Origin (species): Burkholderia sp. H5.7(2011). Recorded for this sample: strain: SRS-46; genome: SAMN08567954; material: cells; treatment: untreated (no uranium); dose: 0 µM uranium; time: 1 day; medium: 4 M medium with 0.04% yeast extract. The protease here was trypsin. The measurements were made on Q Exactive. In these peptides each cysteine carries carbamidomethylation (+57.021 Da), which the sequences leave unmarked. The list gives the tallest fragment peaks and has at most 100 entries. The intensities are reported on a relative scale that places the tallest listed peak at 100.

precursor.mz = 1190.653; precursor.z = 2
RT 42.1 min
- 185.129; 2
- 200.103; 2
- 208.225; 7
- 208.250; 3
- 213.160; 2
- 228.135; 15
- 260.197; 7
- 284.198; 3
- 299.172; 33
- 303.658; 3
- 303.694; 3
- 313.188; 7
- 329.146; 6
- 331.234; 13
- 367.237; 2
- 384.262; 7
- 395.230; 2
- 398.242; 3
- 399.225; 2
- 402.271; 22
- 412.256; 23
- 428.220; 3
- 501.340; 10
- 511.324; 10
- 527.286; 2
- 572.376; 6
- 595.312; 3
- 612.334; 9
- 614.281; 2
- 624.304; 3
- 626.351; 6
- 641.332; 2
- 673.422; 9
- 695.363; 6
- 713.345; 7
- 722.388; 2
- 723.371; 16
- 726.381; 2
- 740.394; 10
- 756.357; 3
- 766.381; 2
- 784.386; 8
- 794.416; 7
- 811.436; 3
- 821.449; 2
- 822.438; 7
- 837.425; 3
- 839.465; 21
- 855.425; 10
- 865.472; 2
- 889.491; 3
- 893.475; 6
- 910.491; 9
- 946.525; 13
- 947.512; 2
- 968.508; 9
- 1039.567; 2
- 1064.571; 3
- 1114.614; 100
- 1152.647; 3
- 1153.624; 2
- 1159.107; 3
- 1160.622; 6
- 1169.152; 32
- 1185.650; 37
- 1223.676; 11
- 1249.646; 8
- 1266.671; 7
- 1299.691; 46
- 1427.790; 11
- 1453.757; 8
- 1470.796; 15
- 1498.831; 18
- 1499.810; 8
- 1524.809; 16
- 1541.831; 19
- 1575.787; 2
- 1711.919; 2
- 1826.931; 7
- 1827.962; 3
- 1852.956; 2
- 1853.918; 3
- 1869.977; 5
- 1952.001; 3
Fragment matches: 260.197 [y2], 331.234 [y3], 402.271 [y4], 501.340 [y5], 572.376 [y6], 673.422 [y7], 889.491 [y9], 946.525 [y10], 1114.614 [y12], 1185.650 [y13], 1299.691 [y14], 1470.796 [y15], 1541.831 [y16], 1869.977 [y19], 228.135 [b2], 299.172 [b3], 412.256 [b4], 511.324 [b5], 626.351 [b6], 740.394 [b7], 839.465 [b8], 910.491 [b9], 1266.671 [b12], 384.262 [y4-H2O], 1453.757 [y15-NH3], 1524.809 [y16-NH3], 1852.956 [y19-NH3], 1952.001 [y20-NH3], 395.230 [b4-NH3], 722.388 [b7-H2O], 723.371 [b7-NH3], 821.449 [b8-H2O], 822.438 [b8-NH3], 893.475 [b9-NH3], 1064.571 [b10-NH3], 1249.646 [b12-NH3], 185.129 [AL internal], 200.103 [QA internal], 213.160 [LV internal], 284.198 [ALV internal], 313.188 [QAL internal], 329.146 [VDN internal], 399.225 [ALVD internal]
Leading candidate: VQALVDNVAK[Carbamyl]NAPAGSETAVAALK
P(correct): 90%
Other possibilities: none
PTMs: carbamylation on K10 | Theoretical neutral mass: 2379.2758 Da | Cleavages seen: 19 of 23 | Neutral mass: 2379.291 Da | Stretches of unproven order: V1-Q2, P13-A14, S16-E17, L23-K24